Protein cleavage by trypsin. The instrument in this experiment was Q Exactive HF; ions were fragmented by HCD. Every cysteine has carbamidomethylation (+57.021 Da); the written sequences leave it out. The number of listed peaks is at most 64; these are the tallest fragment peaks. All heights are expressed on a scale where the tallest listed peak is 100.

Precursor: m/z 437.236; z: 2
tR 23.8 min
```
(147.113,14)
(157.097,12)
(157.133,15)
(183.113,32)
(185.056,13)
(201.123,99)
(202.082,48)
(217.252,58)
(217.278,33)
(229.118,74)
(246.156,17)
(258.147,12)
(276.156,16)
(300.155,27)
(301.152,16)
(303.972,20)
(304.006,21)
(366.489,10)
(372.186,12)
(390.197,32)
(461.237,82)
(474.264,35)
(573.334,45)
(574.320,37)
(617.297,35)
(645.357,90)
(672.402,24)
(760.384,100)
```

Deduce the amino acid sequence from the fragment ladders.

The precursor ion (m/z 437.236, charge 2+) has a neutral mass of 872.457 Da.

y series, reading in from the C-terminus, initial value water plus a proton (19.018):
y1 147.113: +128.095 = K
y2 276.156: +129.043 = E
y3 390.197: +114.041 = N
y4 461.237: +71.040 = A
y5 574.320: +113.083 = L/I
y6 645.357: +71.037 = A
y7 760.384: +115.027 = D
Gap from the last y ion to MH+: 113.08 = L/I

b ions read from the N-terminal end; the starting point is a proton (1.007):
b2 229.118: +228.111 = maybe D + L/I, or E + V, or M + P; order not shown
b3 300.155: +71.037 = A

The matched peptide reads IDAIANEK and has a calculated mass of 872.460 Da. The steps do not tell L from I, so the letters chosen there are not shown by the ladders.

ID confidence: very strong, 99%
Peak labels:
  760.384 y7
  201.123 a2
  645.357 y6
  461.237 y4
  229.118 b2
  574.320 y5
  390.197 y3
  300.155 b3
  276.156 y2
  147.113 y1
  372.186 y3-H2O
  258.147 y2-H2O